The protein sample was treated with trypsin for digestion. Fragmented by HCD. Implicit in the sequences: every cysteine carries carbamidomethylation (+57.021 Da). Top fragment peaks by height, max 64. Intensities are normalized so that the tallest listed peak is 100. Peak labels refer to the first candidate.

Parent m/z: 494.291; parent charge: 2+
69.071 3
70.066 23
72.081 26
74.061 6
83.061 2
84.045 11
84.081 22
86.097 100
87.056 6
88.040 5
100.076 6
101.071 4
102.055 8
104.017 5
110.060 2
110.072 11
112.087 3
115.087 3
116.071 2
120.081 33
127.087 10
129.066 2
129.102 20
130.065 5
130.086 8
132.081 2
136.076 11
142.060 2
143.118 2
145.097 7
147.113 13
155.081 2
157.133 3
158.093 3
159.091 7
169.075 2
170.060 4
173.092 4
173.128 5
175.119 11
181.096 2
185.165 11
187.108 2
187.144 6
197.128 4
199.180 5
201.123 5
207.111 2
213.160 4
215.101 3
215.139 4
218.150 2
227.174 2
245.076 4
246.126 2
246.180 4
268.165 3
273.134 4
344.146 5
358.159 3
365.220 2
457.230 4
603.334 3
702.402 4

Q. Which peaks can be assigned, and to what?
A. 72.081 [immonium V]; 74.061 [immonium T]; 84.045 [immonium E-H2O]; 84.081 [immonium K-NH3]; 86.097 [immonium L/I]; 88.040 [immonium D]; 102.055 [immonium E]; 129.102 [y1-H2O]; 130.086 [y1-NH3]; 145.097 [a2]; 147.113 [y1]; 155.081 [b2-H2O]; 173.092 [b2]; 246.180 [y2]; 268.165 [b3-H2O]; 344.146 [internal VDE]; 358.159 [internal DEI]; 457.230 [internal IVDE]; 603.334 [y5]; 702.402 [y6]

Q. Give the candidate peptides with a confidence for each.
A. ATIVDEIVK, 0.99

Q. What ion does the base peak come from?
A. The signal at m/z 86.097 is annotated immonium L/I: the immonium ion of leucine or isoleucine.